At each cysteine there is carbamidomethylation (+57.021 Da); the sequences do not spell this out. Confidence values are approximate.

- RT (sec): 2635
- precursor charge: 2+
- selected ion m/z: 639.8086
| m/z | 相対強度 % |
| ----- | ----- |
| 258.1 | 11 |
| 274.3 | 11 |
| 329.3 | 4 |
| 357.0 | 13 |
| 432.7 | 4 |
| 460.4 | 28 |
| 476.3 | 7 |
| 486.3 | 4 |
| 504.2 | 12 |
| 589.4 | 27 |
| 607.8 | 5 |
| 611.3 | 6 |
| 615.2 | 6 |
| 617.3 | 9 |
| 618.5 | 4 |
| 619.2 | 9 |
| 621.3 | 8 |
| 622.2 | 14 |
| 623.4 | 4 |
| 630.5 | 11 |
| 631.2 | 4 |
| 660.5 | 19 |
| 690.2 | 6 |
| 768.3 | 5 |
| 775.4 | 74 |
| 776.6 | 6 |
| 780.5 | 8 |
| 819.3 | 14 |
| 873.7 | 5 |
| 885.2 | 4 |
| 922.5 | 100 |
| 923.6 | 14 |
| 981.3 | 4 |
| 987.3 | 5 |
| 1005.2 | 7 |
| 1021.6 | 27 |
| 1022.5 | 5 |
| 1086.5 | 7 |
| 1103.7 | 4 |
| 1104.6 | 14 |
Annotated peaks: 258.1 b3 | 274.3 y2 | 329.3 a4 | 357.0 b4 | 460.4 y3 | 476.3 a5 | 486.3 b5-H2O | 504.2 b5 | 589.4 y4 | 619.2 b6 | 660.5 y5 | 690.2 b7 | 775.4 y6 | 776.6 y6+i | 819.3 b8 | 922.5 y7 | 923.6 y7+i | 1021.6 y8 | 1022.5 y8+i | 1086.5 b10-H2O | 1104.6 b10
Call: AGEVFDAEWVR
ID confidence: 99%
Not ruled out: n/a
Modified residues: none
Theoretical neutral mass: 1277.6041 Da
Precursor mass error: -1.1 ppm
Cleavages seen: 8 of 10
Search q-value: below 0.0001
Measured neutral mass: 1277.603 Da

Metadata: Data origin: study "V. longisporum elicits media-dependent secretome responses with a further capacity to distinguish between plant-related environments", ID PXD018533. Sample source (organism): Verticillium longisporum. Sample conditions: strain: Vl43; material: culture supernatant (exoproteome); medium: simulated xylem medium; time: 4 days in test medium after 4 days pre-culture. Proteins were digested with trypsin. The peptide ions were fragmented by CID; the mass spectrometer was LTQ Orbitrap Velos. MS2 resolution: low (0.5 m/z tolerance).